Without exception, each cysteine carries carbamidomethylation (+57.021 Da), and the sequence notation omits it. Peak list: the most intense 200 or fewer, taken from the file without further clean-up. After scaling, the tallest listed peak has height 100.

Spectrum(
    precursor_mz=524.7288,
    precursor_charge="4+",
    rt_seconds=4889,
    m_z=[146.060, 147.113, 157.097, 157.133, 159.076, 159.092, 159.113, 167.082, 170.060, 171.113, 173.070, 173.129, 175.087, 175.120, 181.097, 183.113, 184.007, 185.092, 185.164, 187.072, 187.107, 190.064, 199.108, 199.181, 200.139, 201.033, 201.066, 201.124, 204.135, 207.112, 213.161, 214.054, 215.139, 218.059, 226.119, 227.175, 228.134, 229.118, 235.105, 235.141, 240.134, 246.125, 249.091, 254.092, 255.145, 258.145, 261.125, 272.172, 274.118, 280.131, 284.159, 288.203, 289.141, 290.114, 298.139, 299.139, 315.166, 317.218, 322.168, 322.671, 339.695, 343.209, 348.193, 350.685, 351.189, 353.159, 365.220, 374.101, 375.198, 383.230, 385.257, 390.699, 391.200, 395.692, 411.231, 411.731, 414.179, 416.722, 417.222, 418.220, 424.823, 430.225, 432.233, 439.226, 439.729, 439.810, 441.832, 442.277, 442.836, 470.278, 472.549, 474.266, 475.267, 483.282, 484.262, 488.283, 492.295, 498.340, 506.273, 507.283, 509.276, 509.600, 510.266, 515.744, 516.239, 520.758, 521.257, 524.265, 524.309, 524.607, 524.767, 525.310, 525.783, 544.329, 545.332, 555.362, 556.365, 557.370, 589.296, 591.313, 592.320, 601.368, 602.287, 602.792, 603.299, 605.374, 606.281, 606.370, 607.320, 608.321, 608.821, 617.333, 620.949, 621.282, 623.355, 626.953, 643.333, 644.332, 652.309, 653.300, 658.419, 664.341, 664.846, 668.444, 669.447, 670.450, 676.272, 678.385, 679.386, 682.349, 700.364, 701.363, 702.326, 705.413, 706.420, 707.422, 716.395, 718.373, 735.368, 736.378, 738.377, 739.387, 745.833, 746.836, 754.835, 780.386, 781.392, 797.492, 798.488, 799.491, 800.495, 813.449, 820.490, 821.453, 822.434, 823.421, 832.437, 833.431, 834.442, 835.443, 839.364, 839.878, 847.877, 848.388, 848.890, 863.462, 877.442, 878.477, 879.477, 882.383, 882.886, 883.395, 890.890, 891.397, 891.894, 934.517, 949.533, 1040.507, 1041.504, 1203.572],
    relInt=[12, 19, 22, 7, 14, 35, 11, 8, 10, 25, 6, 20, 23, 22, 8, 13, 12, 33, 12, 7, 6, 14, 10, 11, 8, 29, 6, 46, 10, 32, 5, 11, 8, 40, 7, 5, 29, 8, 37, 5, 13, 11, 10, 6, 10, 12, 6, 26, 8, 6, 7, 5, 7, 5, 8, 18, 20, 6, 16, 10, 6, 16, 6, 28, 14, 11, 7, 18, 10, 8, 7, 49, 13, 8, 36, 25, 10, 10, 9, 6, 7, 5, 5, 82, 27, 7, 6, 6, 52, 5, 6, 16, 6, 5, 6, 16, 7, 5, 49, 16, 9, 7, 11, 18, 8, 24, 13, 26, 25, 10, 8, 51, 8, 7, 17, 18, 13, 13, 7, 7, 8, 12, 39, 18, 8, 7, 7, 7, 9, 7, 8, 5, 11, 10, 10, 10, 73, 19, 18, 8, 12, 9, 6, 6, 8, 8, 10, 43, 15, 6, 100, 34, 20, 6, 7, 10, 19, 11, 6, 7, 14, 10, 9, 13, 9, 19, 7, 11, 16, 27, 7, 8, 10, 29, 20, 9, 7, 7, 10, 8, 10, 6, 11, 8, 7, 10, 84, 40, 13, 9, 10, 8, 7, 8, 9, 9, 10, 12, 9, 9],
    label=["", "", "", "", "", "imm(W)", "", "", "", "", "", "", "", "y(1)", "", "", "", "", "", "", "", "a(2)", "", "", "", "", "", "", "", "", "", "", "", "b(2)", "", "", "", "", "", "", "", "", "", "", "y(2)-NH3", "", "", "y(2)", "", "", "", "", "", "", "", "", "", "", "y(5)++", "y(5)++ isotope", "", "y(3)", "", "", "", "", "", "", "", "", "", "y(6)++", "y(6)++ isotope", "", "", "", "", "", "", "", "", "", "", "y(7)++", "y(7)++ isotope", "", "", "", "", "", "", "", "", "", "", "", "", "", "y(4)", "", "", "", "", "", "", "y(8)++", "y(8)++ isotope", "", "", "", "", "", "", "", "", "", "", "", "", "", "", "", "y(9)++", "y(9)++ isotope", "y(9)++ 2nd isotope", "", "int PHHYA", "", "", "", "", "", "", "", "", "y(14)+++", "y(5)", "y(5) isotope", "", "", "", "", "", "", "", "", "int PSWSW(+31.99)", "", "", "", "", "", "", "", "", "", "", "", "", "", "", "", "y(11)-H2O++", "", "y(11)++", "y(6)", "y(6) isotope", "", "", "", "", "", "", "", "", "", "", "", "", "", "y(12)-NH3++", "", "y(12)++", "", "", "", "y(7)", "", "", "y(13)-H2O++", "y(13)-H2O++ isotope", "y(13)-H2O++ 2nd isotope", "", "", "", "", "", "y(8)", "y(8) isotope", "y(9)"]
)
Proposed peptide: GCPSWSW(+31.99)YYPHHYAPR
P(correct): 75%
Other possibilities: GCPSW(+31.99)SWYYPHHYAPR (15%)
From protein: 5'-3' exoribonuclease 1 (XRN1, P22147)
Location: 551-566
Organism: Saccharomyces cerevisiae

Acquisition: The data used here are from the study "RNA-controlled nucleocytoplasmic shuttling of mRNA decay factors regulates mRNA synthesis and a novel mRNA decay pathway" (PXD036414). In terms of species, the sample is from Saccharomyces cerevisiae. Recorded for this sample: treatment: anti-FLAG pull-down (bait Xrn1-FLAG); extract: SDS-PAGE in-gel tryptic digest. Digest: trypsin. Acquisition: HCD on Q Exactive.